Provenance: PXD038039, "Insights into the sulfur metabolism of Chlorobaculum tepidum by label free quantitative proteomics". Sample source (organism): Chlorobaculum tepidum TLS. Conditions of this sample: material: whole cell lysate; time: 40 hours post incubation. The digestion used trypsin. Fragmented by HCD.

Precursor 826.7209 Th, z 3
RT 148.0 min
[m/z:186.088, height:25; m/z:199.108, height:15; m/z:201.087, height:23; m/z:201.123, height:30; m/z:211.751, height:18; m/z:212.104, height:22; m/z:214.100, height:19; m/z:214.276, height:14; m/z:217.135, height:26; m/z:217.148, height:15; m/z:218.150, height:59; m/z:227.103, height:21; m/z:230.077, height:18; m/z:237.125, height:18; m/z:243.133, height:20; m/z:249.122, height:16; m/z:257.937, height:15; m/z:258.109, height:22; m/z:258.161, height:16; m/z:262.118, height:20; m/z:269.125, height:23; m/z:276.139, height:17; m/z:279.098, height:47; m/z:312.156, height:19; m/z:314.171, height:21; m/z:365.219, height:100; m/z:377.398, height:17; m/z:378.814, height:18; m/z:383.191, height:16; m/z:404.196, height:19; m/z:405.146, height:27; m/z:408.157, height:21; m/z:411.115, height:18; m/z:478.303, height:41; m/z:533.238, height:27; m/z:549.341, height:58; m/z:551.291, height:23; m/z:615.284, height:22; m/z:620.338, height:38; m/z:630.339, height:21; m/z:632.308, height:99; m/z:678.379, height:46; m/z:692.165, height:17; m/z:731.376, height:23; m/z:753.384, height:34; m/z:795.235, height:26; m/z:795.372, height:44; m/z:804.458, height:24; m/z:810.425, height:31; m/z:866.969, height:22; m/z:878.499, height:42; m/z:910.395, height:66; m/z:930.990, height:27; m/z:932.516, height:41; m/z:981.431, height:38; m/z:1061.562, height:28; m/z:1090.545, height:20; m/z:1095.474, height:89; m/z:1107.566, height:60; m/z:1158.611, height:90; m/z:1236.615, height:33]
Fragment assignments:
- 365.219: y3
- 632.308: b5
- 1095.474: b9
- 910.395: b7
- 1107.566: y10
- 218.150: y2
- 549.341: y5
- 279.098: int(YD)
- 678.379: y6
- 795.372: b6
- 878.499: y8
- 478.303: y4
- 981.431: b8
- 1236.615: y11
- 201.123: y2-17
- 533.238: b4
- 405.146: int(M[+15.9949]QE)
- 186.088: int(AN)
- 201.087: int(EA)
- 731.376: b6-64
- 615.284: b5-17
- 258.109: int(QE)
- 314.171: int(LEA)
- 243.133: int(LE)
- 262.118: int(NF)
- 1090.545: y10-17
- 404.196: b3
- 230.077: int(ND)
- 276.139: b2
Suggested sequence: KM[+15.9949]QEVYDANFENDSLEALFAK (confidence 99%)
PTMs: oxidation on M2; Molecular formula: C109H164N26O38S; Theoretical neutral mass: 2477.1421 Da; Precursor mass error: -0.5 ppm; Share of listed intensity explained: 60%; Bond coverage: 16 of 20; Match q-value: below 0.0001; Measured neutral mass: 2477.141 Da; Stretches of unproven order: K1-M2, N12-D13, S14-L15, A20-K21